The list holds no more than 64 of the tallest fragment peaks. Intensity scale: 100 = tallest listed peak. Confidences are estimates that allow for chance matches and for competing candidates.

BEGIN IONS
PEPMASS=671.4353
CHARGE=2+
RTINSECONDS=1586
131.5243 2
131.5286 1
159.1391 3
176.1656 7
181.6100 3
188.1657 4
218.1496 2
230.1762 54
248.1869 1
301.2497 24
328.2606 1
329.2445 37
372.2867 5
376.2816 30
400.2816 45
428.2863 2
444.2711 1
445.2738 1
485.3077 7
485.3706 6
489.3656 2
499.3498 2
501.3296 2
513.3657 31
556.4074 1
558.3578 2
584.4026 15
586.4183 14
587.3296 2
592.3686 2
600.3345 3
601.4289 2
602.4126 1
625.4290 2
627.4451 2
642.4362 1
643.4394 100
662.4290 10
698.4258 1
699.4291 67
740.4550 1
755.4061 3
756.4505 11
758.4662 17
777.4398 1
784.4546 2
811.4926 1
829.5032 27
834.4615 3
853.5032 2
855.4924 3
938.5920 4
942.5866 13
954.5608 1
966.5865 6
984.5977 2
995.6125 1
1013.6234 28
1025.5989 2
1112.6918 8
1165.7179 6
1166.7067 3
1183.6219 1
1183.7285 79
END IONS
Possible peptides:
* (tmt)-VAIADGPLK(tmt), probability 99%
Modified residues: a TMT 6/10/11-plex tag on the N-terminus and a TMT 6/10/11-plex tag on K9 | Formula: C56[13C]8H110N12[15N]2O16 | Calculated monoisotopic mass: 1340.8433 Da | Source protein: Thiol peroxidase (tpx, P0A864) | Taxon: Escherichia coli
Peaks accounted for: 301.2497 is a1; 329.2445 is b1; 372.2867 is a2; 376.2816 is y1; 400.2816 is b2; 485.3706 is a3; 489.3656 is y2; 513.3657 is b3; 556.4074 is a4; 584.4026 is b4; 586.4183 is y3; 625.4290 is y4-H2O; 643.4394 is y4; 662.4290 is precursor-H2O^2; 699.4291 is b5; 740.4550 is y5-H2O; 756.4505 is b6; 758.4662 is y5; 811.4926 is y6-H2O; 829.5032 is y6; 853.5032 is b7; 938.5920 is a8; 942.5866 is y7; 966.5865 is b8; 995.6125 is y8-H2O; 1013.6234 is y8

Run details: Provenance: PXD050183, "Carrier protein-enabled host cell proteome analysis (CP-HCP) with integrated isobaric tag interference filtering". Species sampled: Escherichia coli. The study tests how a high-abundance recombinant protein (BSA) interferes with quantification of E. coli host cell proteins in TMT-multiplexed carrier-proteome experiments. It compares MS2 and MS3 (SPS with real-time search) acquisition methods and introduces an interference detection channel to flag co-isolation and co-fragmentation. Recorded for this sample: strain: DH5-alpha; material: cell lysate digest; medium: LB broth. Proteolysis: trypsin. How were the spectra acquired? On Orbitrap Fusion, using HCD.